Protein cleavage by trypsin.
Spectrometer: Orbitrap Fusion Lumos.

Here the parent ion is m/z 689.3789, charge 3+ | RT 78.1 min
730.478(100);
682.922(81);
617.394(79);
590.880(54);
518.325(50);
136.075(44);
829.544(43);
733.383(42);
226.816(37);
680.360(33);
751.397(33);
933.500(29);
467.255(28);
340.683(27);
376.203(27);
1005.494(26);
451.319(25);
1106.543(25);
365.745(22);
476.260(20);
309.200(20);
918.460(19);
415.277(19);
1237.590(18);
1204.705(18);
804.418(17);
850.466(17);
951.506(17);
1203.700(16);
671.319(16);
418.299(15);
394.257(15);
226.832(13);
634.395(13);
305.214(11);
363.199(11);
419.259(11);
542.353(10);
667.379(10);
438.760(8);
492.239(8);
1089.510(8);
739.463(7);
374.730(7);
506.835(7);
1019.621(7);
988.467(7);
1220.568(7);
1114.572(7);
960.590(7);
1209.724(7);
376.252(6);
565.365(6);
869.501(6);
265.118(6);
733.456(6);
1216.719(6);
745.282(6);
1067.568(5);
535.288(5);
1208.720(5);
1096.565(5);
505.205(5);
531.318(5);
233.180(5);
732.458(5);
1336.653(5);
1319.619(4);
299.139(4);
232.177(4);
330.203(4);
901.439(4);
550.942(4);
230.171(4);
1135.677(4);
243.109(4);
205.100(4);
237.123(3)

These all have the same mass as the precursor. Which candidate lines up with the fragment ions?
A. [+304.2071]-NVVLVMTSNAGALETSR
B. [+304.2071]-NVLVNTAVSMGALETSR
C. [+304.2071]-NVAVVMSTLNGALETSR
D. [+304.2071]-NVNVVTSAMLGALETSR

Candidate A: [+304.2071]-NVVLVMTSNAGALETSR. b and y ions matched to peaks: 15 for A, 7 for B, 5 for C and 5 for D.

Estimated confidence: confident, 99%
Labelled peaks: 363.199: y3, 492.239: y4, 733.383: y7, 804.418: y8, 918.460: y9, 1005.494: y10, 1106.543: y11, 1237.590: y12, 1336.653: y13, 419.259: b1, 518.325: b2, 617.394: b3, 730.478: b4, 829.544: b5, 960.590: b6, 901.439: y9-NH3, 988.467: y10-NH3, 1089.510: y11-NH3, 1220.568: y12-NH3, 1319.619: y13-NH3, 243.109: internal-NAG, 305.214: intact tag
Probably co-isolated: [+304.2071]-LM[+15.9949]DAVTYYLPSPAEK[+304.2071]K[+304.2071], charge 4, m/z 689.40; its peaks: 451.319: y1, 680.360: b3, 751.397: b4, 850.466: b5, 1114.572: b7